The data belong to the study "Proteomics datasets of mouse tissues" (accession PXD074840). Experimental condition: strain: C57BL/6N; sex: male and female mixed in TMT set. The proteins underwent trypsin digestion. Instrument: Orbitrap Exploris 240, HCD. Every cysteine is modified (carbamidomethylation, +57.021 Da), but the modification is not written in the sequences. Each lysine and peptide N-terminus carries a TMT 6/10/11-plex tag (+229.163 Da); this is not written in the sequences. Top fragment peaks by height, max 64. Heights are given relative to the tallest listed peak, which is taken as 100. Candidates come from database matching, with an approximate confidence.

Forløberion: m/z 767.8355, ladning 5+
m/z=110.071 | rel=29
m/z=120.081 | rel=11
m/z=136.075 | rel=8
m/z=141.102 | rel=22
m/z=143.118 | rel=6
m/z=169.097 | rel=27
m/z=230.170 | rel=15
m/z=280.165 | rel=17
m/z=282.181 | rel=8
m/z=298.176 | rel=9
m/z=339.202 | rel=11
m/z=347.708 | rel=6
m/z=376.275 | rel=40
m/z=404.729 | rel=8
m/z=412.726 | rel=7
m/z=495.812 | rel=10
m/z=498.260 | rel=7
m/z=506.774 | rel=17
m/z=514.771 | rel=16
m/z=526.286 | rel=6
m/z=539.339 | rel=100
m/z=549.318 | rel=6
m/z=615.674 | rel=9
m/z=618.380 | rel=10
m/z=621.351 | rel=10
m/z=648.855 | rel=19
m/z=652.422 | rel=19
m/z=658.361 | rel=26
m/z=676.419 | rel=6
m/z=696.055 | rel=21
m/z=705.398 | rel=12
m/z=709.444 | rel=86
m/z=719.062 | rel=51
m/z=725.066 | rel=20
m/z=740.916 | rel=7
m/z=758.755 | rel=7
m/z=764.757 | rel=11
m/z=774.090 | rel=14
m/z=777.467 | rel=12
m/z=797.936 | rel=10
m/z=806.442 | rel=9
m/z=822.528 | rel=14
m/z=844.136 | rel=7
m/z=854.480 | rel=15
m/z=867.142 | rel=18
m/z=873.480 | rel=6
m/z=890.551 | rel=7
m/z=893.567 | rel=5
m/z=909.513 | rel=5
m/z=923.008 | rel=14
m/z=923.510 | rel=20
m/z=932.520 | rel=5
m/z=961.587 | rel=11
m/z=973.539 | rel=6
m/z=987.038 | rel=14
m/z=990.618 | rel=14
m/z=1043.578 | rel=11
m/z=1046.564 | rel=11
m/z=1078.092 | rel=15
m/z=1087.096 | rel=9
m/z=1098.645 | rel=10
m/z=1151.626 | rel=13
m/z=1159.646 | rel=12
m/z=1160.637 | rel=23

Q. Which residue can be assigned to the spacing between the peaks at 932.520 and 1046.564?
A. Peak-to-peak difference 114.044; matches asparagine (N), residue mass 114.043.

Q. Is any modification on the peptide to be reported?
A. No modifications to list.

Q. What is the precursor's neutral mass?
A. The neutral mass is 3834.141 Da, from (m/z − 1.00728) × 5.

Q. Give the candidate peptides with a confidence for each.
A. IFQWQNIHLAGGLHQLSFPLSVEPALGIYK
Reliability: 0.99
Competing matches: none in contention

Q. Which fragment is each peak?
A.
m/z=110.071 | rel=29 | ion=immonium H
m/z=120.081 | rel=11 | ion=immonium F
m/z=136.075 | rel=8 | ion=immonium Y
m/z=141.102 | rel=22 | ion=internal PA-CO
m/z=143.118 | rel=6 | ion=unknown
m/z=169.097 | rel=27 | ion=internal PA
m/z=230.170 | rel=15 | ion=tag ion
m/z=280.165 | rel=17 | ion=internal PLS-H2O
m/z=282.181 | rel=8 | ion=internal PAL
m/z=298.176 | rel=9 | ion=internal PLS
m/z=339.202 | rel=11 | ion=internal PALG
m/z=347.708 | rel=6 | ion=unknown
m/z=376.275 | rel=40 | ion=y1
m/z=404.729 | rel=8 | ion=unknown
m/z=412.726 | rel=7 | ion=unknown
m/z=495.812 | rel=10 | ion=y7++
m/z=498.260 | rel=7 | ion=unknown
m/z=506.774 | rel=17 | ion=unknown
m/z=514.771 | rel=16 | ion=unknown
m/z=526.286 | rel=6 | ion=internal PLSVE
m/z=539.339 | rel=100 | ion=y2
m/z=549.318 | rel=6 | ion=unknown
m/z=615.674 | rel=9 | ion=b14+++
m/z=618.380 | rel=10 | ion=b3
m/z=621.351 | rel=10 | ion=unknown
m/z=648.855 | rel=19 | ion=b8++
m/z=652.422 | rel=19 | ion=y3
m/z=658.361 | rel=26 | ion=b15+++
m/z=676.419 | rel=6 | ion=unknown
m/z=696.055 | rel=21 | ion=b16+++
m/z=705.398 | rel=12 | ion=b9++
m/z=709.444 | rel=86 | ion=y4
m/z=719.062 | rel=51 | ion=unknown
m/z=725.066 | rel=20 | ion=b17+++
m/z=740.916 | rel=7 | ion=b10++
m/z=758.755 | rel=7 | ion=unknown
m/z=764.757 | rel=11 | ion=unknown
m/z=774.090 | rel=14 | ion=b18+++
m/z=777.467 | rel=12 | ion=unknown
m/z=797.936 | rel=10 | ion=b12++
m/z=806.442 | rel=9 | ion=b19+++
m/z=822.528 | rel=14 | ion=y5
m/z=844.136 | rel=7 | ion=b20+++
m/z=854.480 | rel=15 | ion=b13++
m/z=867.142 | rel=18 | ion=unknown
m/z=873.480 | rel=6 | ion=unknown
m/z=890.551 | rel=7 | ion=unknown
m/z=893.567 | rel=5 | ion=y6
m/z=909.513 | rel=5 | ion=unknown
m/z=923.008 | rel=14 | ion=b14++
m/z=923.510 | rel=20 | ion=b14++ 13C
m/z=932.520 | rel=5 | ion=b5
m/z=961.587 | rel=11 | ion=unknown
m/z=973.539 | rel=6 | ion=unknown
m/z=987.038 | rel=14 | ion=b15++
m/z=990.618 | rel=14 | ion=y7
m/z=1043.578 | rel=11 | ion=b16++
m/z=1046.564 | rel=11 | ion=b6
m/z=1078.092 | rel=15 | ion=b17-H2O++
m/z=1087.096 | rel=9 | ion=b17++
m/z=1098.645 | rel=10 | ion=unknown
m/z=1151.626 | rel=13 | ion=b18-H2O++
m/z=1159.646 | rel=12 | ion=b7
m/z=1160.637 | rel=23 | ion=b18++
Likely interfering peptide: VIHDNFGIVEGLM[Oxidation]TTVHAITATQK/4 at m/z 768.17, with y4 676.419, y5 777.467, y6 890.551, y7 961.587, y8 1098.645